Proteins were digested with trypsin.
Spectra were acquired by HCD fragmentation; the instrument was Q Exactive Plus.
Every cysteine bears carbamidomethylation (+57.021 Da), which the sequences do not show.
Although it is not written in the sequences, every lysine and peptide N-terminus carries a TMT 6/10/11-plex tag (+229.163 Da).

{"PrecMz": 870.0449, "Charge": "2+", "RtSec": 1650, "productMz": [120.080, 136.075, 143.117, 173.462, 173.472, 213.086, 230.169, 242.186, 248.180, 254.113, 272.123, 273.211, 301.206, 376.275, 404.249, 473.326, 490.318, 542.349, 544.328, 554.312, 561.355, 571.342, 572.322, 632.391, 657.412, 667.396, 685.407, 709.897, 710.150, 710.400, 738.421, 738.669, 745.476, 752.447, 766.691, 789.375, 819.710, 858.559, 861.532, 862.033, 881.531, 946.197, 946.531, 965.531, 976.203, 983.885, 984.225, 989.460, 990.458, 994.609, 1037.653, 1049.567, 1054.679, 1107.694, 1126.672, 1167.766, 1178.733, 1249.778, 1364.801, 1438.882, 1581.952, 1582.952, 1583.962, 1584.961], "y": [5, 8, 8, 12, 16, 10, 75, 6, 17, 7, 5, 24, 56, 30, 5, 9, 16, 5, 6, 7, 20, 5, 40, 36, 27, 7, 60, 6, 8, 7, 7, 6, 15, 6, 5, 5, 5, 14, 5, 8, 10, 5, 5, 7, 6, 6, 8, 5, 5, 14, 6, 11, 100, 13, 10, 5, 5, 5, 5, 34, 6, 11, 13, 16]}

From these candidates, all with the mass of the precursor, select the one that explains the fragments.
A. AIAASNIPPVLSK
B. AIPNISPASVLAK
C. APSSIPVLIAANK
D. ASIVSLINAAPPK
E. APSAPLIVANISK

C, APSSIPVLIAANK. Matching b and y ions: 3 for A, 3 for B, 17 for C, 4 for D and 3 for E.

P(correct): 99%
Explained peaks:
| m/z | ion |
|---|---|
| 230.17 | tag ion |
| 254.11 | internal-PSS-H2O |
| 272.12 | internal-PSS |
| 273.21 | a1 |
| 301.21 | b1 |
| 376.28 | y1 |
| 490.32 | y2 |
| 544.33 | y3-NH3 |
| 554.31 | b4-H2O |
| 561.36 | y3 |
| 572.32 | b4 |
| 632.39 | y4 |
| 657.41 | a5 |
| 667.40 | b5-H2O |
| 685.41 | b5 |
| 745.48 | y5 |
| 858.56 | y6 |
| 861.53 | precursor-NH3^2 |
| 862.03 | precursor-NH3^2 M+1 |
| 881.53 | b7 |
| 994.61 | b8 |
| 1037.65 | y8-NH3 |
| 1054.68 | y8 |
| 1107.69 | b9 |
| 1167.77 | y9 |
| 1178.73 | b10 |
| 1249.78 | b11 |
| 1438.88 | y12 |